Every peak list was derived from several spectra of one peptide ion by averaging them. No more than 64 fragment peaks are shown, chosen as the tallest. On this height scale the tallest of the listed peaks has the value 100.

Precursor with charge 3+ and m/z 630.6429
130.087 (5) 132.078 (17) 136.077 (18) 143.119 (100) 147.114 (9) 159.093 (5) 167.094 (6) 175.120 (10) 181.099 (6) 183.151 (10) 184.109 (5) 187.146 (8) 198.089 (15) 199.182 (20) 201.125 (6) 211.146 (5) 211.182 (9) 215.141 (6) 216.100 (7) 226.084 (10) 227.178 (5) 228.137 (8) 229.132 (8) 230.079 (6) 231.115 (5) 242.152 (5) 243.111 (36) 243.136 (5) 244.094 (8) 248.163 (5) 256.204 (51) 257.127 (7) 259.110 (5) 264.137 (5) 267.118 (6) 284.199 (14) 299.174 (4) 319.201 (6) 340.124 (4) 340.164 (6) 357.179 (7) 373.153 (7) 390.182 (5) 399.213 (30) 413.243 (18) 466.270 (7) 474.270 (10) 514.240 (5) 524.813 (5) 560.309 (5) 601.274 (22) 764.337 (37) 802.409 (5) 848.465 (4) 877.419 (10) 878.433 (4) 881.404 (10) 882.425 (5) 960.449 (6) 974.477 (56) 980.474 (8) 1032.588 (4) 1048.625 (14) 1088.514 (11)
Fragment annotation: 143.12 is a_1 | 974.48 is y_8 | 256.20 is a_2 | 764.34 is y_6 | 243.11 is int. NQ | 399.21 is y_3 | 601.27 is y_5 | 136.08 is imm(Y) | 413.24 is b_3 | 284.20 is b_2 | 1088.51 is y_9 | 175.12 is y_1 | 183.15 is int. PL-CO | 877.42 is y_7 | 340.16 is int. QNP | 215.14 is int. IE-CO | 802.41 is b_6 | 243.14 is int. IE | 390.18 is int. FNQ | 560.31 is b_4 | 514.24 is y_4 | 211.15 is int. PL | 878.43 is y_7 M+1 | 340.12 is int. SDH
Peptide: (cam)-IIEFNQNPLYSDHSR
P(correct): 98%
Calculated monoisotopic mass: 1888.9068 Da
Bonds covered: 11 of 14
Species: Escherichia coli
Order not fixed by the main ion series: I1-I2, N5-Q6, H13-S14

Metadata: Derived from Escherichia coli. Which fragmentation method? HCD.